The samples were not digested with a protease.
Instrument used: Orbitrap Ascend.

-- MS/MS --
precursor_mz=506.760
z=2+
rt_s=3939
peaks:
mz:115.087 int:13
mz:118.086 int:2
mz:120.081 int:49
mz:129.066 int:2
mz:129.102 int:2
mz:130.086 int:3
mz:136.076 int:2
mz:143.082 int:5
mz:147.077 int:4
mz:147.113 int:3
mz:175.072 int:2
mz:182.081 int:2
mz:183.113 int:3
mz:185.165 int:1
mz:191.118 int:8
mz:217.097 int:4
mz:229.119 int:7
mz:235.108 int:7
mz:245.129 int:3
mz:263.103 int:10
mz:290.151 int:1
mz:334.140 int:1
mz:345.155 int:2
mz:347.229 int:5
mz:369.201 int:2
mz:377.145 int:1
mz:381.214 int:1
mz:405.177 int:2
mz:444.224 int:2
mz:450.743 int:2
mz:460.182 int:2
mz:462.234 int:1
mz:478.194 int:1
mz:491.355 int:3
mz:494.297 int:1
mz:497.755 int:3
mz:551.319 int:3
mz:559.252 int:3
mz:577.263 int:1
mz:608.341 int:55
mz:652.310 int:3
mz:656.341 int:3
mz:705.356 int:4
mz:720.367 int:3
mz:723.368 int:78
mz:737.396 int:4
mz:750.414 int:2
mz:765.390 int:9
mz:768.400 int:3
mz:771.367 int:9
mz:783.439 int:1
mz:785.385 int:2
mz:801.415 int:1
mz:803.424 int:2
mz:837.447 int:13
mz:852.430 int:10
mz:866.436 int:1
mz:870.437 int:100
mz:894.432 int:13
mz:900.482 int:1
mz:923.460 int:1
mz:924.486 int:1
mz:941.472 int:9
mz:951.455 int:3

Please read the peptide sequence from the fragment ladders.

The precursor sits at m/z 506.760 with charge 2+, so the neutral mass is 1011.505 Da.

y series | from C-terminus | start H2O + H+ (19.018):
y1 147.113: +128.095 = K
y3 347.229: +200.116 = a mass that would fit L/I + S, or T + V
y4 494.297: +147.068 = F
y5 551.319: +57.022 = G
y6 608.341: +57.022 = G
y7 723.368: +115.027 = D
y8 870.437: +147.069 = F
y9 941.472: +71.035 = A
Beyond the last y ion, up to the whole peptide (MH+): 71.04 = A

The b series is read from the N-terminus and starts from a proton (1.007):
b2 143.082: +142.075 = a gap consistent with A + A
b3 290.151: +147.069 = F
b4 405.177: +115.026 = D

From these steps alone: AAFDGGF[200.116]K.

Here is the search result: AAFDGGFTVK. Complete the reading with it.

200.116 = TV (calculated 200.116)
Whole peptide: calculated 1011.503 Da, measured 1011.505.

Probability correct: 99%
Peak labels: 870.437 -> y8, 723.368 -> y7, 608.341 -> y6, 120.081 -> F immonium, 115.087 -> a2, 263.103 -> int FD, 852.430 -> y8-H2O, 941.472 -> y9, 235.108 -> int FD-CO, 347.229 -> y3, 143.082 -> b2, 705.356 -> y7-H2O, 551.319 -> y5, 147.113 -> y1, 497.755 -> parent-H2O^2, 130.086 -> y1-NH3, 129.102 -> y1-H2O, 405.177 -> b4, 462.234 -> y9-H2O^2, 377.145 -> int FDGG, 334.140 -> int AFD, 494.297 -> y4, 923.460 -> y9-H2O, 290.151 -> b3